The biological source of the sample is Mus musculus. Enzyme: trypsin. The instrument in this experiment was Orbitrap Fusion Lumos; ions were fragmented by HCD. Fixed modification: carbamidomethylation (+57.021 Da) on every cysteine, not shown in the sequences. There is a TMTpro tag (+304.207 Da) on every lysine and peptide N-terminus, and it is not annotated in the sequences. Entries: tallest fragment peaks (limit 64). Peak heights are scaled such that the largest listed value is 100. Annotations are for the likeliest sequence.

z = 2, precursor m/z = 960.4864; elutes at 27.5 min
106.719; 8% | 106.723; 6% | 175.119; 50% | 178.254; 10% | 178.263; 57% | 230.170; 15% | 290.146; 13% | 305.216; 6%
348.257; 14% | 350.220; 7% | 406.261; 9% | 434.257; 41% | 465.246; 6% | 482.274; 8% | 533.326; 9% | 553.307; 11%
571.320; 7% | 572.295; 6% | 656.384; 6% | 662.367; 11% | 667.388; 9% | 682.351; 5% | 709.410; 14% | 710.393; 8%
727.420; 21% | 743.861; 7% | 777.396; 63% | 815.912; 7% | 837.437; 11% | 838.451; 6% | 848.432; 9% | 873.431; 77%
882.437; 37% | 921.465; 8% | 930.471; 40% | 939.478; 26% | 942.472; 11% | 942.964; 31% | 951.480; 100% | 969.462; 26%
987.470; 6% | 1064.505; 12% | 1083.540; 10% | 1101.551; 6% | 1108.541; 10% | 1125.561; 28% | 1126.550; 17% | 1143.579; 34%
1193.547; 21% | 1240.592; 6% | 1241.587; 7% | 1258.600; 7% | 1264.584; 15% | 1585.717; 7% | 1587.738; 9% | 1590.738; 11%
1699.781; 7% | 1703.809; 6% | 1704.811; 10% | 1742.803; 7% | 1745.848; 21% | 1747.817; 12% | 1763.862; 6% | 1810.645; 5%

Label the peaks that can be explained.
175.12,y1 +R
290.15,y2 +D
656.38,y5 +PLR
727.42,y6 +A
1143.58,y10
572.30,y10++
1258.60,y11 +D
743.86,y13++ +VE
434.26,b1 +E
533.33,b2 +V
662.37,b3 +E
777.40,b4 +D
848.43,b5 +A
1064.51,b7 +SE
1193.55,b8 +E
1264.58,b9 +A
815.91,b12++ +PLR
1745.85,b13 +D
873.43,b13++
709.41,y6-H2O
710.39,y6-NH3
838.45,y7-H2O
1125.56,y10-H2O
1126.55,y10-NH3
1240.59,y11-H2O
1241.59,y11-NH3
406.26,a1
951.48,precursor-H2O++
482.27,int PLRD
305.22,whole tag

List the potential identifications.
EVEDASEEAPLRDR [confident, 99%]

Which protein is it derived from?
Sarcalumenin (Srl, Q7TQ48), residues 21 to 34.

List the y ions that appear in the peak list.
y1, y2, y5, y6, y10, y11 and y13.

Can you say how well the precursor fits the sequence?
Calculated m/z 960.4851 implies an error of +1.3 ppm.

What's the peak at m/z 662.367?
It is b3 at m/z 662.367: the first 3 residues (EVE), charge 1+.